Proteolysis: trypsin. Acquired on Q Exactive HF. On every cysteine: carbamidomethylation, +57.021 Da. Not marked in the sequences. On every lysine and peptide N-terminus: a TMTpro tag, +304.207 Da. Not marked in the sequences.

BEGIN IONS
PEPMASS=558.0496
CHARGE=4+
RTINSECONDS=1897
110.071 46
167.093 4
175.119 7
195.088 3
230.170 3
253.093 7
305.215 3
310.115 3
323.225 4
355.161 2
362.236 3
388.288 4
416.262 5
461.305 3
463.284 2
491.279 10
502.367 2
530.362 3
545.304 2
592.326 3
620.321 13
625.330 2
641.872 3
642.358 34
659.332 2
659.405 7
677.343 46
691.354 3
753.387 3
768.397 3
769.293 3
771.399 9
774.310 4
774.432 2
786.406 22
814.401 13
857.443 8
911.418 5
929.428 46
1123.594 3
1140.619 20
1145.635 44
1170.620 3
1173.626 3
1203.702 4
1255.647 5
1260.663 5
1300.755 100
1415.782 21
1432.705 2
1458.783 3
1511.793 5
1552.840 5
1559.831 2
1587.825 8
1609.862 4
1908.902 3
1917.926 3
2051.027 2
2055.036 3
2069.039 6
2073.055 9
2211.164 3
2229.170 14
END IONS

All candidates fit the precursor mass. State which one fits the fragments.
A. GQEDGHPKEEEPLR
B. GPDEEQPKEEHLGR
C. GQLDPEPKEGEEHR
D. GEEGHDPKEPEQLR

It's D: GEEGHDPKEPEQLR.

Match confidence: near certain
Identified fragments:
110.07	H immonium
167.09	int. GH-CO
175.12	y1
195.09	int. GH
253.09	int. HD
305.22	cleaved tag
310.12	int. GHD
355.16	int. PEQ
362.24	b1
416.26	y3
463.28	a2
491.28	b2
502.37	int. PK-CO
530.36	int. PK
545.30	y4
592.33	a3
620.32	b3
625.33	y5-NH3
641.87	y8-H2O^2
642.36	y5
659.33	b4-H2O
659.41	int. PKE
677.34	b4
753.39	y6-H2O
771.40	y6
774.43	int. DPKE
786.41	a5
814.40	b5
911.42	b6-H2O
929.43	b6
1203.70	y7
1300.76	y8
1415.78	y9
1458.78	b8
1552.84	y10
1559.83	a9
1587.83	b9
1609.86	y11
2229.17	precursor